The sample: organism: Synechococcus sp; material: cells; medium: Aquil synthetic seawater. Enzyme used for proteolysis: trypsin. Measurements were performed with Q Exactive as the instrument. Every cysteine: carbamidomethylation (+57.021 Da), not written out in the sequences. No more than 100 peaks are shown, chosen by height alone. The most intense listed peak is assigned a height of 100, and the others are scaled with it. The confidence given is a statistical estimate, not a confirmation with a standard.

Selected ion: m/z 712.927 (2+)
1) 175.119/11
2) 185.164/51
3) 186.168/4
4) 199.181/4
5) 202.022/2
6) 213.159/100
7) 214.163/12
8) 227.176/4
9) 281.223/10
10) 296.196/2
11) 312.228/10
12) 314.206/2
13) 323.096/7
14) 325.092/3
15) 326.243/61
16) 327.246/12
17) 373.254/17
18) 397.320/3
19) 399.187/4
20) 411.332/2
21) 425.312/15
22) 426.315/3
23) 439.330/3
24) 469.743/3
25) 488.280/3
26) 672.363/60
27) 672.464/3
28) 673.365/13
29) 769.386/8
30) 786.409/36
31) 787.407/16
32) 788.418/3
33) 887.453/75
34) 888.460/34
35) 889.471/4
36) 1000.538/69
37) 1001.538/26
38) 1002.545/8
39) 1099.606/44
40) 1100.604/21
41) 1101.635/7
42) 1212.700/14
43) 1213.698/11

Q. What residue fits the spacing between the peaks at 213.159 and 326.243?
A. The distance between the peaks is 113.084, which fits the residue mass of leucine or isoleucine (L/I), 113.084.

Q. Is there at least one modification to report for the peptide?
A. No reportable modification.

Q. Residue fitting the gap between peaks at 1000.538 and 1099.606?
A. Here the gap is 99.068, a match for valine (V) with its residue mass of 99.068.

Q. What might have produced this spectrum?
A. VLIVLTNPSDVVR (almost certain)

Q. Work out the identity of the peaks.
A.
| m/z | ion |
|---|---|
| 175.119 | y1+ |
| 185.164 | a2+ |
| 186.168 | a2+ iso1 |
| 199.181 | int. LI-CO |
| 213.159 | b2+ |
| 214.163 | b2+ iso1 |
| 227.176 | int. LI |
| 296.196 | int. VLT-H2O |
| 314.206 | int. VLT |
| 326.243 | b3+ |
| 327.246 | b3+ iso1 |
| 373.254 | y3+ |
| 399.187 | int. PSDV |
| 425.312 | b4+ |
| 426.315 | b4+ iso1 |
| 439.330 | int. LIVL |
| 488.280 | y4+ |
| 672.363 | y6+ |
| 673.365 | y6+ iso1 |
| 769.386 | y7-NH3+ |
| 786.409 | y7+ |
| 787.407 | y7+ iso1 |
| 887.453 | y8+ |
| 888.460 | y8+ iso1 |
| 889.471 | y8+ iso2 |
| 1000.538 | y9+ |
| 1001.538 | y9+ iso1 |
| 1002.545 | y9+ iso2 |
| 1099.606 | y10+ |
| 1100.604 | y10+ iso1 |
| 1212.700 | y11+ |
| 1213.698 | y11+ iso1 |